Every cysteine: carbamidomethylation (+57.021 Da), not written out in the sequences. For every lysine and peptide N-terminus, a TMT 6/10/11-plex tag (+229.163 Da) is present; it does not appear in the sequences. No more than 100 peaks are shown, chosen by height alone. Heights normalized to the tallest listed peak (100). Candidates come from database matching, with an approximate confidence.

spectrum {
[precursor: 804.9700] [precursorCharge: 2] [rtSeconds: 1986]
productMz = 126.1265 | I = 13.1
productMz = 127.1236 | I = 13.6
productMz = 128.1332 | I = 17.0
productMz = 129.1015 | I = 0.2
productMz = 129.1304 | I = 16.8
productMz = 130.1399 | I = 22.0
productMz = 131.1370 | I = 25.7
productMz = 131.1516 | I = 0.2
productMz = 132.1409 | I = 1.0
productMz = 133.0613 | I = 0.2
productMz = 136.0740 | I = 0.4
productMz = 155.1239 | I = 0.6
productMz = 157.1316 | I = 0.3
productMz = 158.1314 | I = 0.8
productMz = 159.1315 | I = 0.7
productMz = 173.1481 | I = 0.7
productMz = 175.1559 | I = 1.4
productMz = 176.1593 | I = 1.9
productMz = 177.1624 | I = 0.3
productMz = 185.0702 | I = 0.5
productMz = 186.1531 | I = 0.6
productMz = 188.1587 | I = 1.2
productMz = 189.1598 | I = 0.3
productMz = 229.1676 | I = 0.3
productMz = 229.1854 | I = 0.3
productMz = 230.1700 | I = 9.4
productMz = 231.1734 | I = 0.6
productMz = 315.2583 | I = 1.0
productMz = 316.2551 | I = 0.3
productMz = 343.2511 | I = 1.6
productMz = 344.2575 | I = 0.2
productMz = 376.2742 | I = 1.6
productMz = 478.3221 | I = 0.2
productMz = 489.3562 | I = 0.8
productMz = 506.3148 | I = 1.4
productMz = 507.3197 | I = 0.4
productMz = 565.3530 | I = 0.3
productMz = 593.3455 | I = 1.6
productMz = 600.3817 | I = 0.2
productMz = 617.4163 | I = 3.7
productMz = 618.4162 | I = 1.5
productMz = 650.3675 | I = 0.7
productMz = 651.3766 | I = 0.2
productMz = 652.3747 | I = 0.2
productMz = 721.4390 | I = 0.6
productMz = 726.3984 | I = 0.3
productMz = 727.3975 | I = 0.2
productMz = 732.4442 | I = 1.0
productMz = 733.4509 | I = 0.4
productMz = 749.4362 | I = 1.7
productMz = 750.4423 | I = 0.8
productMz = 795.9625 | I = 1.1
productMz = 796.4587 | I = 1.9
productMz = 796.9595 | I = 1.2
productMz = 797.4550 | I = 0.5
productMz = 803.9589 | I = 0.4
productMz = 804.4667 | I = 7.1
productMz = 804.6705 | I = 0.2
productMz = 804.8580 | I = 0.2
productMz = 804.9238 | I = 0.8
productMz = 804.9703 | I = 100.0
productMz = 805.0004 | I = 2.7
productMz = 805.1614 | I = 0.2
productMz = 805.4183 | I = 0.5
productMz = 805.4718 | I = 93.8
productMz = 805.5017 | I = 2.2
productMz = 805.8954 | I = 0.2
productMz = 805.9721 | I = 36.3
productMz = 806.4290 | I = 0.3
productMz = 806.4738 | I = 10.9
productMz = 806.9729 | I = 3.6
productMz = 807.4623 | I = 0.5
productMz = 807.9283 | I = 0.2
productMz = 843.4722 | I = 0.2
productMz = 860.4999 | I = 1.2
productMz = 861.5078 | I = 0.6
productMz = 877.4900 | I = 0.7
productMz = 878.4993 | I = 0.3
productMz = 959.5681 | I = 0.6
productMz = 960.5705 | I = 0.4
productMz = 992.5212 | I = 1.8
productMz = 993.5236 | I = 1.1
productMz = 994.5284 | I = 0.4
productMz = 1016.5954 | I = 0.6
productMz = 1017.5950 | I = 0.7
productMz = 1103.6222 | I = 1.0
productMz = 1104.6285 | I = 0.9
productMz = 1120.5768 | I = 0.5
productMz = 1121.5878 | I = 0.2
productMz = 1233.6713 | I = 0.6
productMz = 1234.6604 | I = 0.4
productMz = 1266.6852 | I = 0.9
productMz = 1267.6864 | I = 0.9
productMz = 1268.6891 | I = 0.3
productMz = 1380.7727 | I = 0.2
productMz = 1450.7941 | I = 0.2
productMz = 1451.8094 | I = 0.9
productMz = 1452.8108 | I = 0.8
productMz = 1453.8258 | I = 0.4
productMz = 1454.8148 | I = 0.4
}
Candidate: IYSGVQDQLK - very strong
Chemical formula: C67[13C]8H123N15[15N]2O21
Intensity explained: 60%
Bonds covered: 9 of 9
From protein: AMP-binding domain-containing protein (HaLaN_10898, A0A699Z7F5)
Observed mass: 1607.925 Da
Stretches of unproven order: none
Ions assigned: [(804.9703, "p^2+"), (131.1370, "reporter ion"), (130.1399, "reporter ion"), (128.1332, "reporter ion"), (129.1304, "reporter ion"), (127.1236, "reporter ion"), (126.1265, "reporter ion"), (230.1700, "intact tag"), (617.4163, "y3"), (796.4587, "p-NH3^2+"), (992.5212, "b7"), (749.4362, "b5"), (343.2511, "b1"), (593.3455, "b3"), (376.2742, "y1"), (618.4162, "y3 isotope"), (506.3148, "b2"), (860.4999, "y5"), (796.9595, "p-NH3^2+ isotope"), (993.5236, "b7 isotope"), (795.9625, "p-H2O^2+"), (132.1409, "reporter ion isotope"), (1103.6222, "y8"), (732.4442, "y4"), (315.2583, "a1"), (1267.6864, "y9 isotope"), (1104.6285, "y8 isotope"), (1266.6852, "y9"), (750.4423, "b5 isotope"), (489.3562, "y2"), (650.3675, "b4"), (877.4900, "b6"), (1017.5950, "y7 isotope"), (1016.5954, "y7"), (231.1734, "intact tag isotope"), (1233.6713, "b9"), (861.5078, "y5 isotope"), (959.5681, "y6"), (721.4390, "a5"), (797.4550, "p-NH3^2+ 2nd isotope"), (1120.5768, "b8"), (507.3197, "b2 isotope"), (994.5284, "b7 2nd isotope"), (733.4509, "y4 isotope"), (960.5705, "y6 isotope"), (136.0740, "immonium Y"), (565.3530, "a3"), (1268.6891, "y9 2nd isotope"), (878.4993, "b6 isotope"), (1121.5878, "b8 isotope"), (344.2575, "b1 isotope"), (843.4722, "y5-NH3"), (131.1516, "reporter ion"), (651.3766, "b4 isotope"), (478.3221, "a2")]

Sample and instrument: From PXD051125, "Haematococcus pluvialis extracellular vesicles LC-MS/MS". The sample: organism: Haematococcus pluvialis; material: extracellular vesicles from culture medium; treatment: high light (350 µmol/m2/s) and sodium acetate (45 mM) stress; extract: exosome protein extraction kit, tryptic peptides; method: TMT labelling, HPLC fractionation, LC-MS/MS. Digestion enzyme: trypsin.